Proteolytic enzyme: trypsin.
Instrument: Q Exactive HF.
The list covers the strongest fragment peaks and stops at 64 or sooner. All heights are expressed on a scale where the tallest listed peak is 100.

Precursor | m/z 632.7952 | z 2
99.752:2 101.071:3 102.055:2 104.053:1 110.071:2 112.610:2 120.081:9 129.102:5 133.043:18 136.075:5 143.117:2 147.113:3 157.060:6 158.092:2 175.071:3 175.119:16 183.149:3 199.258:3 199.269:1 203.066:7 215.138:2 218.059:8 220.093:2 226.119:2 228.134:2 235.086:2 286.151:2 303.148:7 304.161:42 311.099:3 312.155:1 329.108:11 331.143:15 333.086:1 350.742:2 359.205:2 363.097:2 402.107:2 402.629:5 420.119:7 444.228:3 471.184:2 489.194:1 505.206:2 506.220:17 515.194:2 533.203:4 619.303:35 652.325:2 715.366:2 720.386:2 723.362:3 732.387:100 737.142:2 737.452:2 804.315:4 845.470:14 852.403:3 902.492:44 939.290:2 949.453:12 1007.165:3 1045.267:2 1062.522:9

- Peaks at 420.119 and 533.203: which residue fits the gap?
  A difference of 113.084 is observed; it matches leucine or isoleucine (L/I), residue mass 113.084.

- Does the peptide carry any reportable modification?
  Yes, the peptide carries carbamidomethylation on C3.

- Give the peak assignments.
  y6+ 732.387
y8+ 902.492
y2+ 304.161
y5+ 619.303
imm(C(cam)) 133.043
y4+ 506.220
y1+ 175.119
internal-C(cam)GI 331.143
y7+ 845.470
y9+ 1062.522
internal-C(cam)G 218.059
b2+ 203.066
b4+ 420.119
b5+ 533.203
a2+ 175.071
internal-C(cam)GIL 444.228
b4-H2O+ 402.107
y6-NH3+ 715.366
y2-H2O+ 286.151
a5+ 505.206
b3+ 363.097
imm(E) 102.055
b5-H2O+ 515.194
y1-NH3+ 158.092
internal-DC(cam)G 333.086
y4-NH3+ 489.194

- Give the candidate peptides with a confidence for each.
  SDC(cam)GILLSDER - confident, 99%

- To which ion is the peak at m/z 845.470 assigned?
  m/z 845.470 represents y7+, namely the last 7 residues (ILLSDER), charge 1+.